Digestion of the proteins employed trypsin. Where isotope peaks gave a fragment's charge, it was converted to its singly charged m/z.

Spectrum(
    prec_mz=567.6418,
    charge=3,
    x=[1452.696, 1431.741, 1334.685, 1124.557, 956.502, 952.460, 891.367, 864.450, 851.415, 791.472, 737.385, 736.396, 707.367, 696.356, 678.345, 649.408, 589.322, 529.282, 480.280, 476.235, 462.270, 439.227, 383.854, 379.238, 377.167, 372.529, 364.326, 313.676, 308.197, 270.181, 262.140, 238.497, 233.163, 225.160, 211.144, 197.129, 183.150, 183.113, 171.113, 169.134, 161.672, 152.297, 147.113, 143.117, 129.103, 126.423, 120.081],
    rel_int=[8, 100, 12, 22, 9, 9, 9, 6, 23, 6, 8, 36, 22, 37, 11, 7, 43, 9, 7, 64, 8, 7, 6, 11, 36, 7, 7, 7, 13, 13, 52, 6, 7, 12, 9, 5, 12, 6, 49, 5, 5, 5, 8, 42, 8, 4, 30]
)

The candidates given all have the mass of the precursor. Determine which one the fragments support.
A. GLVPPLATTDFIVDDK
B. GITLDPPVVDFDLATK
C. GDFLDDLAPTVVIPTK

A, that is, GLVPPLATTDFIVDDK. The b and y ions that match come to 13 for A, 2 for B and 2 for C.

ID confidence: high, 99%
What each peak is: 1431.741: y13, 476.235: y4, 262.140: y2, 171.113: b2, 589.322: y5, 143.117: a2, 736.396: y6, 377.167: y3, 120.081: imm(F), 851.415: y7, 1124.557: y10, 707.367: y13-H2O++, 308.197: int(PPL), 270.181: b3, 1334.685: y12, 183.150: int(PL-CO), 379.238: int(PPLA), 952.460: y8, 211.144: int(PL), 147.113: y1, 129.103: y1-H2O, 480.280: int(PPLAT), 169.134: int(VP-CO), 197.129: int(VP)